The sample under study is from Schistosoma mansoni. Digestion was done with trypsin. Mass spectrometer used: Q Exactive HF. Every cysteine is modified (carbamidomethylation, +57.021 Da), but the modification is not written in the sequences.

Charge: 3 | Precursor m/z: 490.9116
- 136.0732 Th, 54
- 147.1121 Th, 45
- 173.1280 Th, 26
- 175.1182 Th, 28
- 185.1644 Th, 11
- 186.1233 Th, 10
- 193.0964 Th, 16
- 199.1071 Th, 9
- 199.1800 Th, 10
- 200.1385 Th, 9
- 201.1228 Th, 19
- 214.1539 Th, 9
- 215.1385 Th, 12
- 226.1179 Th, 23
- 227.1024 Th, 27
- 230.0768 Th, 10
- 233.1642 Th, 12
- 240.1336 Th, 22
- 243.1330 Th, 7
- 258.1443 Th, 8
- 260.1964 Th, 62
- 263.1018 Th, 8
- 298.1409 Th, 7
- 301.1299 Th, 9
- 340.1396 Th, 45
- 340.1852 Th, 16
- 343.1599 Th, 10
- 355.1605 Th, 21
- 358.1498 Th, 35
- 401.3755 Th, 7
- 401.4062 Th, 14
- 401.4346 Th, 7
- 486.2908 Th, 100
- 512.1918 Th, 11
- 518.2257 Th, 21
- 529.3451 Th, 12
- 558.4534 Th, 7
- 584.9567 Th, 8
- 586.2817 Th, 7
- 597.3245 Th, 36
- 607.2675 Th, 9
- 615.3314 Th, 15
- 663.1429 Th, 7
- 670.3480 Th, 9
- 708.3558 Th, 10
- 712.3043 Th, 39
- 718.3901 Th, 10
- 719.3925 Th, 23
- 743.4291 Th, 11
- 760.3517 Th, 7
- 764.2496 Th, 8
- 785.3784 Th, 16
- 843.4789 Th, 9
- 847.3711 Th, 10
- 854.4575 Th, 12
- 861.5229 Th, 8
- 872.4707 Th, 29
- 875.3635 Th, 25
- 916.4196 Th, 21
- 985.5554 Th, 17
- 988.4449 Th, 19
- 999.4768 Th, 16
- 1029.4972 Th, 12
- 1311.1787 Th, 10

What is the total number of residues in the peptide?
Its length is 13 residues.

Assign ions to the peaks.
y1 (147.1121) | y2 (260.1964) | y6 (670.3480) | y7 (785.3784) | y8 (916.4196) | y9 (1029.4972) | b3 (343.1599) | a2 (201.1228)

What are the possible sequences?
LDNVLMDSEGHIK
Confidence in the match: 0.99
Looks chimeric with: VGYHPQEYIEKEPELK, 4+, precursor 490.50. Ions: y4 (486.2908) | y5 (615.3314) | y6 (743.4291) | y7 (872.4707) | y8 (985.5554)